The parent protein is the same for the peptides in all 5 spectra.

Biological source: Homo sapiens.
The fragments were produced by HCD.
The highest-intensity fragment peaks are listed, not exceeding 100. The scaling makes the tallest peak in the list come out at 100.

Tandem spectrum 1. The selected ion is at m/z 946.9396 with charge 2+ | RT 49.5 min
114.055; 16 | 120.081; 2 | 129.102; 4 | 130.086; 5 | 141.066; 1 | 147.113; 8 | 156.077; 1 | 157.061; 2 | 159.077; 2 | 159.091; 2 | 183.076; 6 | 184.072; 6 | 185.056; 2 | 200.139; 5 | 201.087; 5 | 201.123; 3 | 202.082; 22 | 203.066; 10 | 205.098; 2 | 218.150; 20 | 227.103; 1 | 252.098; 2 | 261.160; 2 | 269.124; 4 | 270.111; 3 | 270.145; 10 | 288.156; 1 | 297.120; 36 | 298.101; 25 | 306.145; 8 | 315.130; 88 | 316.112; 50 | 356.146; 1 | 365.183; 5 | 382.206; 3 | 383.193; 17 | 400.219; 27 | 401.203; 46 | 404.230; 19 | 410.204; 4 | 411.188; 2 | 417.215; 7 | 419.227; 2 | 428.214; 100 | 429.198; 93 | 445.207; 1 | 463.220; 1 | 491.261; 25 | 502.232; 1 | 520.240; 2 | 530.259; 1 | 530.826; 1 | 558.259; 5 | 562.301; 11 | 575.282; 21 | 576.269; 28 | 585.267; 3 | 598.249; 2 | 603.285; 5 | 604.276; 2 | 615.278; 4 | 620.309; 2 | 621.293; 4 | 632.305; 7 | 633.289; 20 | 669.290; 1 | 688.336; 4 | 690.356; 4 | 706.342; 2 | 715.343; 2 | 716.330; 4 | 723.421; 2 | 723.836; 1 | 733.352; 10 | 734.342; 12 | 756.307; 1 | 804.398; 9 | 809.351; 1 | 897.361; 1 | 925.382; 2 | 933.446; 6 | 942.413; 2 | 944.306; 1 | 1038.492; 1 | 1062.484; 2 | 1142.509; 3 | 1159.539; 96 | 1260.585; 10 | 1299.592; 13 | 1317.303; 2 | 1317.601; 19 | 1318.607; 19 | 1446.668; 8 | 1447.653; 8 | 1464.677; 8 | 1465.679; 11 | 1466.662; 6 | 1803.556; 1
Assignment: [Carbamyl]-ASNIFGTPEENQASWAK
Probability correct: 99%
Explained peaks: 147.113 = y_1, 218.150 = y_2, 404.230 = y_3, 491.261 = y_4, 562.301 = y_5, 690.356 = y_6, 804.398 = y_7, 933.446 = y_8, 1062.484 = y_9, 1159.539 = y_10, 1260.585 = y_11, 1317.601 = y_12, 1464.677 = y_13, 202.082 = b_2, 734.342 = b_7, 129.102 = y_1-18, 130.086 = y_1-17, 200.139 = y_2-18, 201.123 = y_2-17, 1142.509 = y_10-17, 1299.592 = y_12-18, 1446.668 = y_13-18, 1447.653 = y_13-17, 723.836 = y_13-18^2+, 184.072 = b_2-18, 716.330 = b_7-18, 306.145 = int FGT, 356.146 = int PEE, 419.227 = int IFGT, 598.249 = int PEENQ, 120.081 = F immonium, 159.091 = W immonium, 1318.607 = y_12 isotope, 1465.679 = y_13 isotope

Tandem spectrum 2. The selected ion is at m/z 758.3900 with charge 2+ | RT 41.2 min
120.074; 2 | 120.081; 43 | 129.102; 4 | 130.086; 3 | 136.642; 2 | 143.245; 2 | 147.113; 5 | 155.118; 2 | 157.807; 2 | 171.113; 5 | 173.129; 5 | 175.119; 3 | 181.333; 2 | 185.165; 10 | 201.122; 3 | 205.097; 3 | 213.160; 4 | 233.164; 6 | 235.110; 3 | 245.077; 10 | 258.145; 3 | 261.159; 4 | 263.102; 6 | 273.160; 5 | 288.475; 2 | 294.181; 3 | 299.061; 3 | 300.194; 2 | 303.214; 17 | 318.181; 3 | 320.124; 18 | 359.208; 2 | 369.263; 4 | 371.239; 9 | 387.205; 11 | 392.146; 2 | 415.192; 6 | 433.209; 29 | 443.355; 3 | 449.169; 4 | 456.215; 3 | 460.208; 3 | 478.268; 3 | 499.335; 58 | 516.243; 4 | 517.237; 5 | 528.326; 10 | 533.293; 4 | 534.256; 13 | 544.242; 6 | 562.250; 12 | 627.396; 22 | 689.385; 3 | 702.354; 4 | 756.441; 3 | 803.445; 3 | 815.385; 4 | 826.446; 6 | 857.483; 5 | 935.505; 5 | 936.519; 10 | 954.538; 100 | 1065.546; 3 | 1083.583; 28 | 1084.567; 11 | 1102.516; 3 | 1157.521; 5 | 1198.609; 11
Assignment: LGFDEPTEQPVRK
Probability correct: 99%
Explained peaks: 147.113 = y_1, 303.214 = y_2, 499.335 = y_4, 627.396 = y_5, 756.441 = y_6, 857.483 = y_7, 954.538 = y_8, 1083.583 = y_9, 1198.609 = y_10, 171.113 = b_2, 318.181 = b_3, 433.209 = b_4, 562.250 = b_5, 129.102 = y_1-18, 130.086 = y_1-17, 936.519 = y_8-18, 533.293 = y_9-18^2+, 544.242 = b_5-18, 534.256 = a_5, 205.097 = int GF, 235.110 = int FD-28, 245.077 = int DE, 263.102 = int FD, 320.124 = int GFD, 392.146 = int FDE, 449.169 = int GFDE, 120.081 = F immonium

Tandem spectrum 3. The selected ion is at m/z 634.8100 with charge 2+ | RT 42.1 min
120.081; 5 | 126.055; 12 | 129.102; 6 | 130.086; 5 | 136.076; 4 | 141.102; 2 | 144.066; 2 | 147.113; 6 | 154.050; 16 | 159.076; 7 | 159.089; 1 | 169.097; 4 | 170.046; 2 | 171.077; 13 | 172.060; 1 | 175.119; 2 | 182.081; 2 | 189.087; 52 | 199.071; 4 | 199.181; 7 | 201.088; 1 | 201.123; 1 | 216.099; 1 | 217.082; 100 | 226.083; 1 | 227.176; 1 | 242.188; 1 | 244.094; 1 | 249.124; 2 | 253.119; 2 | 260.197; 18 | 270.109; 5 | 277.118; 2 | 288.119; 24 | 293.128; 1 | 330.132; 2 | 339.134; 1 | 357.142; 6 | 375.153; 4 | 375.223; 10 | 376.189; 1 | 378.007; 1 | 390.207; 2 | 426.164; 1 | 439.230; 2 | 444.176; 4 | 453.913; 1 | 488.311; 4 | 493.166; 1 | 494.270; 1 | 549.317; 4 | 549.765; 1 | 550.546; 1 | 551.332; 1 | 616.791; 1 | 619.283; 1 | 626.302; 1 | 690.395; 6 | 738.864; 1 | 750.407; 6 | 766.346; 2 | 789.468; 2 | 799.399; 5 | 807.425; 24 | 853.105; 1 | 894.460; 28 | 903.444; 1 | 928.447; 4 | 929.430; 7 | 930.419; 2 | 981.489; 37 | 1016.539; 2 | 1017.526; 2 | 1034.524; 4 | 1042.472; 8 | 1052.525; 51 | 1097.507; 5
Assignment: SEASSGDFLDLK
Probability correct: 90%
Explained peaks: 147.113 = y_1, 260.197 = y_2, 375.223 = y_3, 488.311 = y_4, 750.407 = y_6, 807.425 = y_7, 894.460 = y_8, 981.489 = y_9, 1052.525 = y_10, 217.082 = b_2, 288.119 = b_3, 375.153 = b_4, 129.102 = y_1-18, 130.086 = y_1-17, 242.188 = y_2-18, 1034.524 = y_10-18, 199.071 = b_2-18, 270.109 = b_3-18, 357.142 = b_4-18, 444.176 = b_5-18, 189.087 = a_2, 159.076 = int AS, 201.088 = int EA, 376.189 = int DFL, 120.081 = F immonium

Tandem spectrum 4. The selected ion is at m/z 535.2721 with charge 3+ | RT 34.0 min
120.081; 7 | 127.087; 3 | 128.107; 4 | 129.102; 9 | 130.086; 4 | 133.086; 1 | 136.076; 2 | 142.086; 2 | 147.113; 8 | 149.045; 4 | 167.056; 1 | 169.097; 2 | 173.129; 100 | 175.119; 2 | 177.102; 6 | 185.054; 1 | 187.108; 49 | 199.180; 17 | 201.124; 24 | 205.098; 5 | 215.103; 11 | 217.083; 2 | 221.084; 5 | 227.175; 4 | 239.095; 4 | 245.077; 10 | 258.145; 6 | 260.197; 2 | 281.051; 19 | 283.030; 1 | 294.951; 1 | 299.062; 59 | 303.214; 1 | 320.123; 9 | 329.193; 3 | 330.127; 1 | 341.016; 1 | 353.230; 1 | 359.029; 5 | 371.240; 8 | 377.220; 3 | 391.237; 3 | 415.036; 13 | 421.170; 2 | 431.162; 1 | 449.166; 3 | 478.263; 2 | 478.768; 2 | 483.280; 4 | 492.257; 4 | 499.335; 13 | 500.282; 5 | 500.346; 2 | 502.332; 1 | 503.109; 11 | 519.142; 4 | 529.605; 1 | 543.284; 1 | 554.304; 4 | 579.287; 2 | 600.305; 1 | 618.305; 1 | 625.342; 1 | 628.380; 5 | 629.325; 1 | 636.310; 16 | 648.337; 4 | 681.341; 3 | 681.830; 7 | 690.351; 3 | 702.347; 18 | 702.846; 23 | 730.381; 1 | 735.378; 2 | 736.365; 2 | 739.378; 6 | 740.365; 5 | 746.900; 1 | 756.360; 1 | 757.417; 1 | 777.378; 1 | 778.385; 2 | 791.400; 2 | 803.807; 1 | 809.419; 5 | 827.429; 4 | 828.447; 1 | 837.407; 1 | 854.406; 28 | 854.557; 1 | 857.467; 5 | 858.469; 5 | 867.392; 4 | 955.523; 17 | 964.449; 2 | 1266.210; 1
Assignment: SLGFDEPTEQ[Deamidated]PVRK
Probability correct: 99%
Explained peaks: 147.113 = y_1, 303.214 = y_2, 499.335 = y_4, 628.380 = y_5, 757.417 = y_6, 858.469 = y_7, 955.523 = y_8, 478.263 = y_8^2+, 600.305 = y_10^2+, 702.347 = y_12^2+, 201.124 = b_2, 258.145 = b_3, 129.102 = y_1-18, 130.086 = y_1-17, 173.129 = a_2, 320.123 = int GFD, 353.230 = int PVR, 449.166 = int GFDE, 120.081 = F immonium, 478.768 = y_8^2+ isotope, 702.846 = y_12^2+ isotope

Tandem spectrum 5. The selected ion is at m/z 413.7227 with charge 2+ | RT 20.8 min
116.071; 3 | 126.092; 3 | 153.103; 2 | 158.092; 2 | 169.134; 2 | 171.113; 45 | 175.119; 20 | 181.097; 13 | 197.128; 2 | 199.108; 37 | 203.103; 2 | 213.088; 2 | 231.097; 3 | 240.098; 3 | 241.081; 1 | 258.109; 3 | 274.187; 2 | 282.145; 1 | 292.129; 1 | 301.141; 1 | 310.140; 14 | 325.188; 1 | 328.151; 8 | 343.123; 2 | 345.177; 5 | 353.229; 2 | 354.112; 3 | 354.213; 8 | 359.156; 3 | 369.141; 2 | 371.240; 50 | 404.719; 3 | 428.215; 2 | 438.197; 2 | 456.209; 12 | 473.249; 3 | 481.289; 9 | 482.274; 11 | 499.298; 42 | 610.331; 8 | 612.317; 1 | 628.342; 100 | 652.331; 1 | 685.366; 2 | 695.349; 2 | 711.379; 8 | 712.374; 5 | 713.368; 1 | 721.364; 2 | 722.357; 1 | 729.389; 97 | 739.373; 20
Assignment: PTEQPVR
Probability correct: 99%
Explained peaks: 175.119 = y_1, 274.187 = y_2, 371.240 = y_3, 499.298 = y_4, 628.342 = y_5, 729.389 = y_6, 199.108 = b_2, 328.151 = b_3, 456.209 = b_4, 652.331 = b_6, 158.092 = y_1-17, 353.229 = y_3-18, 354.213 = y_3-17, 481.289 = y_4-18, 482.274 = y_4-17, 610.331 = y_5-18, 711.379 = y_6-18, 181.097 = b_2-18, 310.140 = b_3-18, 438.197 = b_4-18, 171.113 = a_2, 428.215 = a_4, 404.719 = precursor-18^2+, 169.134 = int PV-28, 197.128 = int PV, 203.103 = int TE-28, 213.088 = int TE-18, 231.097 = int TE, 240.098 = int EQ-18, 258.109 = int EQ, 325.188 = int QPV, 359.156 = int TEQ

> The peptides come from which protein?
Jupiter microtubule associated homolog 1 (JPT1, Q9UK76).

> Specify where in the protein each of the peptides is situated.
SLGFDEPTEQPVRK (31-44), LGFDEPTEQPVRK (32-44), PTEQPVR (37-43), ASNIFGTPEENQASWAK (48-64), SEASSGDFLDLK (88-99).

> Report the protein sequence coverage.
43 of 154 residues; coverage 28%.